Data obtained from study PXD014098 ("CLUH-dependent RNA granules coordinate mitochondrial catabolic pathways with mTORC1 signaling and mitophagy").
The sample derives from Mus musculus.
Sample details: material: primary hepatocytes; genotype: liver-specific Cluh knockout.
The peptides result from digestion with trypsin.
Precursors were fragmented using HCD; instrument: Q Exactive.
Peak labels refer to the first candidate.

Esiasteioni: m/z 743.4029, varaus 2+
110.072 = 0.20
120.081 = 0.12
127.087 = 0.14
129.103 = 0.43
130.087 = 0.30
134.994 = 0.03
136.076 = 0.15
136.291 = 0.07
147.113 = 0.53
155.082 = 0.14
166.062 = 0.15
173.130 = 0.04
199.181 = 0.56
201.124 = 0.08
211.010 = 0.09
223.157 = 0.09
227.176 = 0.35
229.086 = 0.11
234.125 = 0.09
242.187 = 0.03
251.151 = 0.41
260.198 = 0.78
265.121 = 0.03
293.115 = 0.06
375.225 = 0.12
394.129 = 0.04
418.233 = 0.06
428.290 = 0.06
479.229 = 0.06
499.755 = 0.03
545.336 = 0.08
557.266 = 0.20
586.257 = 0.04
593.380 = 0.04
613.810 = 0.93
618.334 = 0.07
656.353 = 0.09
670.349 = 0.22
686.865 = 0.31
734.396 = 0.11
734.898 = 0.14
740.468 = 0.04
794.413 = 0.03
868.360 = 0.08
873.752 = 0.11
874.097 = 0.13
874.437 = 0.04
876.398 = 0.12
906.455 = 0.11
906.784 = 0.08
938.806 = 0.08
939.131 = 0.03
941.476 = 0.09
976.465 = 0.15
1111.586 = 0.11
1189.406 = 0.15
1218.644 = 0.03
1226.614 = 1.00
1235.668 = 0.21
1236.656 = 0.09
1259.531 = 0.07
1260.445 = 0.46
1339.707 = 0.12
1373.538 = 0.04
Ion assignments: {"110.07": "imm(H)", "120.08": "imm(F)", "129.10": "y1-H2O", "130.09": "y1-NH3", "147.11": "y1", "223.16": "a2", "242.19": "y2-H2O", "251.15": "b2", "260.20": "y2", "375.23": "y3", "499.76": "b8++", "545.34": "y5", "613.81": "b10++", "618.33": "y10++", "670.35": "b11++", "686.87": "y11++", "734.40": "p-H2O++", "734.90": "p-NH3++", "794.41": "b6", "941.48": "b7", "1111.59": "b9", "1218.64": "y10-NH3", "1226.61": "b10", "1235.67": "y10", "1339.71": "b11"}
Best match: IHNC(cam)RLFGLDIK, 0.99
Modified residues: carbamidomethylation on C4
Chemical formula: C66H108N20O17S
Cleavages seen: 8 of 11
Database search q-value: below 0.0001
Source protein: Mitochondrial amidoxime reducing component 2 (Mtarc2, Q922Q1)
Position in protein: 145-156
Taxon: Mus musculus
Measured neutral mass: 1484.791 Da
Order taken from the database: N3-L6